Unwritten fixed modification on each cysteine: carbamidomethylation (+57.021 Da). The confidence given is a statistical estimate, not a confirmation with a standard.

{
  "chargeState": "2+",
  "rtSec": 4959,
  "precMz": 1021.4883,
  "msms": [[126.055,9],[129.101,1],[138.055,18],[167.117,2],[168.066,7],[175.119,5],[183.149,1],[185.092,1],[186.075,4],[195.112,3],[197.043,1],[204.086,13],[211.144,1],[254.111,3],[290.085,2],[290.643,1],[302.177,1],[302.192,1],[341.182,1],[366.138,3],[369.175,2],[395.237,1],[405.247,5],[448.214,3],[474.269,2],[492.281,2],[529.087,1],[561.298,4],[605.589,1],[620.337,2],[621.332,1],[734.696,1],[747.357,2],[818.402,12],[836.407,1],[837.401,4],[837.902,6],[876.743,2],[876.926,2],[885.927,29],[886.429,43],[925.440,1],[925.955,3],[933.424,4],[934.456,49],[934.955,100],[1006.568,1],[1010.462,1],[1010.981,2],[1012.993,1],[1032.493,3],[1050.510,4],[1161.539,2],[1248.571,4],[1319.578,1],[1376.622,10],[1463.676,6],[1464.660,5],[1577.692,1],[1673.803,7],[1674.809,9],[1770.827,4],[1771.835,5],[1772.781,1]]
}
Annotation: 175.119 -> y1; 448.214 -> y4; 561.298 -> y5; 747.357 -> y7; 818.402 -> y8; 933.424 -> y9; 1032.493 -> y10; 1161.539 -> y11; 1248.571 -> y12; 1376.622 -> y14; 1463.676 -> y15; 1673.803 -> y17; 837.401 -> y17(2+); 1770.827 -> y18; 885.927 -> y18(2+); 934.456 -> y19(2+); 369.175 -> b4; 1010.462 -> b11; 876.926 -> y18-H2O(2+); 925.440 -> y19-H2O(2+); 925.955 -> y19-NH3(2+); 254.111 -> b3-H2O; 341.182 -> a4; 405.247 -> internal PPPL; 492.281 -> internal PPPLS; 837.902 -> y17(2+) isotope; 886.429 -> y18(2+) isotope; 934.955 -> y19(2+) isotope; 1674.809 -> y17 isotope; 1771.835 -> y18 isotope
Proposed peptide: SSPPPLSGASEVDAGELGSER - 0.99
Modified residues: none; Chemical formula: C84H136N24O35; Theoretical neutral mass: 2040.9600 Da; Intensity explained: 77%; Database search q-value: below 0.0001; Species: Mus musculus

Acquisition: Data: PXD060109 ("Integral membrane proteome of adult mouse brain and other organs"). Organism(s): Mus musculus. Protein cleavage by trypsin.